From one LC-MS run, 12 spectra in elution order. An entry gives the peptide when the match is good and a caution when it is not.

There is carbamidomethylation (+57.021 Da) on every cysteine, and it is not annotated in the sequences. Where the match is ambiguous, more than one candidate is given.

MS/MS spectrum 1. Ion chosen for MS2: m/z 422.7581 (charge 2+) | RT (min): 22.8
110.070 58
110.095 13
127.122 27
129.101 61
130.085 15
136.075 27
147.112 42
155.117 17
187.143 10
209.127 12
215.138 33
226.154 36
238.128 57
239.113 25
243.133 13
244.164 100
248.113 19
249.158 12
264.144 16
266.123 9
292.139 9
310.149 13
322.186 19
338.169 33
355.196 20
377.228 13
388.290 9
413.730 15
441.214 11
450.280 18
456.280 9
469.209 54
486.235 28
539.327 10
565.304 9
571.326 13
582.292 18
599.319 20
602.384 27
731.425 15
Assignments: 147.112: y1 +K, 388.290: y3 +KL, 602.384: y5 +VD, 731.425: y6 +E, 243.133: b2 +LE, 129.101: y1-H2O, 130.085: y1-NH3, 215.138: a2
Plausible peptides:
#1 LEVDKLK	0.50
#2 LEDVLKK	0.15
#3 another sequence or form	0.35
Neutral mass: 843.502 Da

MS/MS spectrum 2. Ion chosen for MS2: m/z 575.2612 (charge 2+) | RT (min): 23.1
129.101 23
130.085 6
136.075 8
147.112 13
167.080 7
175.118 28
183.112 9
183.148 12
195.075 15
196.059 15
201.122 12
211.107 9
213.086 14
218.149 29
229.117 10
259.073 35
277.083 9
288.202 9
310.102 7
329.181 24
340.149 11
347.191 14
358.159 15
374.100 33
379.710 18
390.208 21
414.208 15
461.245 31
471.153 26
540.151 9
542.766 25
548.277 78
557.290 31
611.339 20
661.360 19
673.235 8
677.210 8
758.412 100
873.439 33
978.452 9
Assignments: 175.118: y1 +R, 390.208: y3 +SQ, 461.245: y4 +A, 548.277: y5 +S, 661.360: y6 +L, 758.412: y7 +P, 379.710: y7(2+), 873.439: y8 +D, 277.083: b2 +EM(+15.99), 213.086: b2-CH4SO, 259.073: b2-H2O, 374.100: b3-H2O, 471.153: b4-H2O, 183.112: internal-LS-H2O, 201.122: internal-LS
Plausible peptides:
#1 EM(+15.99)DPLSASQR	0.99
Mods: oxidation on M2 | Precursor mass error: -4.6 ppm | Share of listed intensity explained: 57% | Neutral mass: 1148.508 Da

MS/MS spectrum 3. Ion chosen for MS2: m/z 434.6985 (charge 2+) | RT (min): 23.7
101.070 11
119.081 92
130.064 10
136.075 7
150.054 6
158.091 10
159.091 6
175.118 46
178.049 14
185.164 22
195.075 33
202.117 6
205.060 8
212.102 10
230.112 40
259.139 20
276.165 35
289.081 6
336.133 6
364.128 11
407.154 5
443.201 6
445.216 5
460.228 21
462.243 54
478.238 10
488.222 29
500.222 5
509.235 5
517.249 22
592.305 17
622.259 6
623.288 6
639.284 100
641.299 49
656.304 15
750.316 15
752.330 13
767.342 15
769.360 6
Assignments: -
Plausible peptides: no reliable match
Neutral mass: 867.382 Da

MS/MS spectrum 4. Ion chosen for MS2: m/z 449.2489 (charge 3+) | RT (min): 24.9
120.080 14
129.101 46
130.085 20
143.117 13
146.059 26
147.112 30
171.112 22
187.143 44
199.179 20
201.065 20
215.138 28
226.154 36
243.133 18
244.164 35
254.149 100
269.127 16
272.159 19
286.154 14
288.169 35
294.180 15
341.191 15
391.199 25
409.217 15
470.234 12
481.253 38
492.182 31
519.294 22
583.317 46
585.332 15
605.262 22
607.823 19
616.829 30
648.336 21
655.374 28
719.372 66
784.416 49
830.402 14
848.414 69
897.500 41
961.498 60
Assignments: 147.112: y1 +K, 244.164: y2 +P, 391.199: y3 +M(+15.99), 519.294: y4 +K, 648.336: y5 +E, 719.372: y6 +A, 848.414: y7 +E, 961.498: y8 +L, 481.253: y8(2+), 616.829: y11(2+) +GTI, 171.112: b2 +IG, 272.159: b3 +T, 129.101: y1-H2O, 130.085: y1-NH3, 226.154: y2-H2O, 655.374: y6-CH4SO, 784.416: y7-CH4SO, 830.402: y7-H2O, 897.500: y8-CH4SO, 607.823: y11-H2O(2+), 254.149: b3-H2O, 143.117: a2, 187.143: internal-TI-CO, 215.138: internal-TI, 243.133: internal-LE
Plausible peptides:
#1 IGTILEAEKM(+15.99)PK	0.99
Mods: oxidation on M10 | Precursor mass error: -5.5 ppm | Share of listed intensity explained: 74% | Neutral mass: 1344.725 Da

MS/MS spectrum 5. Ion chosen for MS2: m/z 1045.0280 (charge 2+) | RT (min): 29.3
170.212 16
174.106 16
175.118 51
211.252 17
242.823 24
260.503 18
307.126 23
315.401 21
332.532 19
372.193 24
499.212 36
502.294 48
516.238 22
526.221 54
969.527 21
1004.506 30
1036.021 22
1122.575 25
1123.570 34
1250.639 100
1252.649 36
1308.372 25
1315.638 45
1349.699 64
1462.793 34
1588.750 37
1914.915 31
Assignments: -
Plausible peptides: unassigned
Neutral mass: 2088.041 Da

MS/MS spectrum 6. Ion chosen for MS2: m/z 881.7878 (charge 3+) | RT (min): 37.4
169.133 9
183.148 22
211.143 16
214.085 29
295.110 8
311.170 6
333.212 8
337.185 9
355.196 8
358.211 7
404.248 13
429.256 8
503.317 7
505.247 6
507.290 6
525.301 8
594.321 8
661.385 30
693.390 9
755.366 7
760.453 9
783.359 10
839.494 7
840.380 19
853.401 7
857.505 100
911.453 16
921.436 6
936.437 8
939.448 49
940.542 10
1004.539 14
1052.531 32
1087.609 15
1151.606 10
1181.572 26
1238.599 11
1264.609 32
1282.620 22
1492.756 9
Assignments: 333.212: y3 +SVK, 404.248: y4 +A, 503.317: y5 +V, 661.385: y7 +GT, 760.453: y8 +V, 857.505: y9 +P, 429.256: y9(2+), 1004.539: y10 +M(+15.99), 1151.606: y11 +F, 783.359: b8, 840.380: b9 +G, 939.448: b10 +V, 1052.531: b11 +I, 1181.572: b12 +E, 1282.620: b13 +T, 1492.756: b15 +PI, 839.494: y9-H2O, 940.542: y10-CH4SO, 1087.609: y11-CH4SO, 311.170: b4-H2O, 921.436: b10-H2O, 1264.609: b13-H2O, 755.366: a8, 911.453: a10, 183.148: internal-PI-CO, 211.143: internal-PI, 295.110: internal-FM(+15.99), 355.196: internal-PVGT, 358.211: internal-PIF, 505.247: internal-PIFM(+15.99), 525.301: internal-PVGTVA
Plausible peptides:
#1 AGSITTDHGVIETPIFM(+15.99)PVGTVASVK	0.99
Mods: oxidation on M17 | Precursor mass error: -7.9 ppm | Share of listed intensity explained: 85% | Neutral mass: 2642.342 Da

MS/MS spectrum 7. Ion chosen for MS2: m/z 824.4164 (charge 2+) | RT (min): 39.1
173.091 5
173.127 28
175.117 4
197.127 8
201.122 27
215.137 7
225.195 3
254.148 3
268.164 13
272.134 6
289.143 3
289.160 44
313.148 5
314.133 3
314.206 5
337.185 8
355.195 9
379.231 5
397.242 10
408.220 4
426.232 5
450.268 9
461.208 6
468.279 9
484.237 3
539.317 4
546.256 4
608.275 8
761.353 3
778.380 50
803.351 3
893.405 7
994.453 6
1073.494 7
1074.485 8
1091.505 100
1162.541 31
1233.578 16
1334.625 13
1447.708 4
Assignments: 175.117: y1 +R, 289.160: y2 +N, 461.208: y4 +GD, 608.275: y5 +F, 778.380: y7 +GL, 893.405: y8 +D, 994.453: y9 +T, 1091.505: y10 +P, 546.256: y10(2+), 1162.541: y11 +A, 1233.578: y12 +A, 1334.625: y13 +T, 1447.708: y14 +L, 201.122: b2 +SI, 314.206: b3 +L, 272.134: y2-NH3, 761.353: y7-NH3, 1073.494: y10-H2O, 1074.485: y10-NH3, 397.242: b4-H2O, 468.279: b5-H2O, 539.317: b6-H2O, 173.127: a2, 173.091: internal-TA, 197.127: internal-LT-H2O, 215.137: internal-LT, 314.133: internal-PTD, 484.237: internal-PTDGL
Plausible peptides:
#1 SILTAAPTDGLFGDNR	0.99
Mods: none | Precursor mass error: -4.9 ppm | Share of listed intensity explained: 86% | Neutral mass: 1646.818 Da

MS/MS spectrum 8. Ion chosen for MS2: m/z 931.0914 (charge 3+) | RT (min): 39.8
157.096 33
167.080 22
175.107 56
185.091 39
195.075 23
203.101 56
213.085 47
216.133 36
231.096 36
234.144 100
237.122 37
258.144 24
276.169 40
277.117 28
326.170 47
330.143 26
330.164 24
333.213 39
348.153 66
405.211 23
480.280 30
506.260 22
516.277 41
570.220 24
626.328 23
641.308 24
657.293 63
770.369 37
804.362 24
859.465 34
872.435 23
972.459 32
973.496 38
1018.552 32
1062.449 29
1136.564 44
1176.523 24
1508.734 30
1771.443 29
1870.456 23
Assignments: -
Plausible peptides: unidentified
Neutral mass: 2790.252 Da

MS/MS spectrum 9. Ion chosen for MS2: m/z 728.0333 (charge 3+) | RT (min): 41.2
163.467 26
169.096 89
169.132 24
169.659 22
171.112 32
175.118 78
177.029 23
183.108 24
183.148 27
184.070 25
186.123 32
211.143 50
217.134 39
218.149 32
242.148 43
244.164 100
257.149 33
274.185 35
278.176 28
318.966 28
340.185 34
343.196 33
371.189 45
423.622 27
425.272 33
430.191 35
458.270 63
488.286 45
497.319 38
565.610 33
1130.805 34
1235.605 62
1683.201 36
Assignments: -
Plausible peptides: unknown
Neutral mass: 2181.078 Da

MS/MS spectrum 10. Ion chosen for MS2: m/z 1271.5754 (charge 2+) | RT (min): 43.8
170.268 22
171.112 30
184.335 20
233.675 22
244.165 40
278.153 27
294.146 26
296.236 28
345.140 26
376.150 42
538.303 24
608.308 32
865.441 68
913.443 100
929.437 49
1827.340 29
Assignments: 278.153: y2 +MK, 538.303: y4 +FL, 913.443: y7 +PYD, 171.112: b2 +AV, 376.150: internal-PYD
Plausible peptides:
#1 AVESTDGM(+15.99)TADWVHLPYDFLMK	0.60
#2 another sequence or form	0.40
Neutral mass: 2541.136 Da

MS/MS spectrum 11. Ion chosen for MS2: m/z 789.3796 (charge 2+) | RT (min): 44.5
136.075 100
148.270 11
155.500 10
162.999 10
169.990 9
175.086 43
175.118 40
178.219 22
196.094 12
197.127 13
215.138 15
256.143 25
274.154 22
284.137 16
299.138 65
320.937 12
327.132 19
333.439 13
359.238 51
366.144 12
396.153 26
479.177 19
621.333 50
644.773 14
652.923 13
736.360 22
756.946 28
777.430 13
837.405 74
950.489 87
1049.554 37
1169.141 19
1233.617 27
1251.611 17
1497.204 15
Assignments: -
Plausible peptides: no peptide assigned
Neutral mass: 1576.745 Da

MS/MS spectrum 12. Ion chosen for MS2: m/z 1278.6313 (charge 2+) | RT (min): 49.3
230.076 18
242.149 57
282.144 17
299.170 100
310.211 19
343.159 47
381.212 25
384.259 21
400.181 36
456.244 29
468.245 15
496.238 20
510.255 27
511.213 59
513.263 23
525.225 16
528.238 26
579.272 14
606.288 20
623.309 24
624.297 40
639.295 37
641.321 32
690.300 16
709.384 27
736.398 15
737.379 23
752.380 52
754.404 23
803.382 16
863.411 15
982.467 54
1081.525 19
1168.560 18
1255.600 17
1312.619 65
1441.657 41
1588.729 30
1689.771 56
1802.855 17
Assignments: 381.212: y3 +SFK, 510.255: y4 +E, 639.295: y5 +E, 752.380: y6 +L, 982.467: y8 +TE, 1081.525: y9 +V, 1168.560: y10 +S, 1255.600: y11 +S, 1312.619: y12 +G, 1441.657: y13 +E, 1588.729: y14 +F, 1689.771: y15 +T, 1802.855: y16 +I, 242.149: b2 +IQ, 299.170: b3 +G, 641.321: b6 +IND, 754.404: b7 +L, 863.411: y7-H2O, 282.144: b3-NH3, 623.309: b6-H2O, 624.297: b6-NH3, 736.398: b7-H2O, 737.379: b7-NH3, 230.076: internal-ND, 343.159: internal-IND, 400.181: internal-GIND, 456.244: internal-INDL
Plausible peptides:
#1 IQGINDLITFEGSSVTELEESFK	0.99
Mods: none | Precursor mass error: -6.3 ppm | Share of listed intensity explained: 76% | Neutral mass: 2555.248 Da

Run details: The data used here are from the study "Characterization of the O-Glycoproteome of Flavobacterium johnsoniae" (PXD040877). Sample source (organism): Flavobacterium johnsoniae UW101. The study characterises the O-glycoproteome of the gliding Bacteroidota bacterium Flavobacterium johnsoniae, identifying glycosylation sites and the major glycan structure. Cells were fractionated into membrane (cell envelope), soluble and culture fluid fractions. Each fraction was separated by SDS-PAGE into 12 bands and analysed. Conditions of this sample: strain: UW101; material: soluble fraction; extract: SDS-PAGE gel bands, trypsin digest. The enzyme used for digestion was trypsin. Acquisition instrument: Orbitrap Fusion Lumos.